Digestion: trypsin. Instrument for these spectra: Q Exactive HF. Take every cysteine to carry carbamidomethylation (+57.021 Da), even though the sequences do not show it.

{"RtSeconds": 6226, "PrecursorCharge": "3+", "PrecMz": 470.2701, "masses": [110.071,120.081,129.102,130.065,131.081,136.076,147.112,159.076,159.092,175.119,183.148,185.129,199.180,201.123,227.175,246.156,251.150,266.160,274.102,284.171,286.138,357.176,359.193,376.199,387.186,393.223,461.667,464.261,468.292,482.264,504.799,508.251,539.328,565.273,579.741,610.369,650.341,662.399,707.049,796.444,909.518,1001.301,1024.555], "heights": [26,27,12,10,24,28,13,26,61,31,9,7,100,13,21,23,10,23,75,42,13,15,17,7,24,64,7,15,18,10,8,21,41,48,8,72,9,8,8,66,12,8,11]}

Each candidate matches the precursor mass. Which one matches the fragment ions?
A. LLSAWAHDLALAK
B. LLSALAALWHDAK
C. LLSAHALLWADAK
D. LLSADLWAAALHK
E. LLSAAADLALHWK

The peptide is LLSADLWAAALHK (D).

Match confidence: 99%
Annotation:
- 147.112: y(1)
- 284.171: y(2)
- 468.292: y(4)
- 539.328: y(5)
- 610.369: y(6)
- 796.444: y(7)
- 1024.555: y(9)
- 227.175: b(2)
- 129.102: y(1)-H2O
- 266.160: y(2)-H2O
- 482.264: b(5)-H2O
- 199.180: a(2)
- 464.261: precursor-H2O+++
- 131.081: internal SA-CO
- 159.076: internal SA
- 185.129: internal AL
- 201.123: internal LS
- 251.150: internal LH
- 274.102: internal SAD
- 387.186: internal LSAD
- 393.223: internal AALH
- 110.071: imm. H
- 159.092: imm. W